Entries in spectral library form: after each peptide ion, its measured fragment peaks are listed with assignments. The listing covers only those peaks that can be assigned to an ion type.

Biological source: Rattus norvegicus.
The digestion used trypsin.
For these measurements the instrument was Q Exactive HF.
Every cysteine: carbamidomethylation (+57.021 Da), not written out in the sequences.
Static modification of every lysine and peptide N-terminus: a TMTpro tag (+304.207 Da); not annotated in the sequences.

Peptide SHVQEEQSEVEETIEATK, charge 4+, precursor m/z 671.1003
110.07	14	imm H
187.14	6	int TI-28
215.14	4	int TI
229.12	5	int EV
241.08	5	int EE-18
243.13	4	int IE
259.09	5	int EE
305.21	9	tag ion
451.32	45	y1
529.31	9	b2
552.37	41	y2
605.39	7	y3-18
623.40	29	y3
628.37	12	b3
734.44	12	y4-18
752.45	32	y4
756.43	16	b4
865.53	4	y5
885.47	16	b5
1014.52	29	b6
1114.58	5	a7
1142.58	46	b7
1211.60	30	b8-18
1229.61	28	b8
1330.66	13	a9
1340.64	66	b9-18
1358.65	100	b9
1429.72	7	a10
1439.70	9	b10-18
1457.72	54	b10
1568.74	6	b11-18
1586.76	39	b11
1715.80	16	b12
1798.84	21	b13-18
1816.85	4	b13
Confidence: 99%

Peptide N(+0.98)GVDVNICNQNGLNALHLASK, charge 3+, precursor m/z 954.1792
110.07	28	imm H
223.16	6	int LH-28
251.15	12	int LH
305.21	10	tag ion
322.19	5	int ALH
420.24	64	b1
451.32	19	y1
538.35	39	y2
576.33	11	b3
609.39	80	y3
691.36	44	b4
722.47	65	y4
790.43	34	b5
859.53	88	y5
904.47	56	b6
972.62	24	y6
989.56	8	a7
1017.55	58	b7
1043.65	17	y7
1149.59	5	a8
1157.70	22	y8
1177.58	20	b8
1291.63	16	b9
1327.80	17	y10
1419.69	19	b10
1441.85	14	y11
1516.71	7	b11-17
1533.73	9	b11
1552.88	6	y12-17
1573.73	13	b12-17
1590.75	30	b12
1683.95	5	y13
1703.83	5	b13
1826.96	5	y14-17
1843.98	12	y14
1871.89	14	b15-17
1888.91	28	b15
1957.06	4	y15
2071.10	5	y16
2111.06	9	a17
2122.03	9	b17-17
2139.06	20	b17
2170.17	7	y17
2252.14	11	b18
2323.18	8	b19
2424.27	11	y20-17
2441.29	19	y20
2860.53	100	p
Confidence: 99%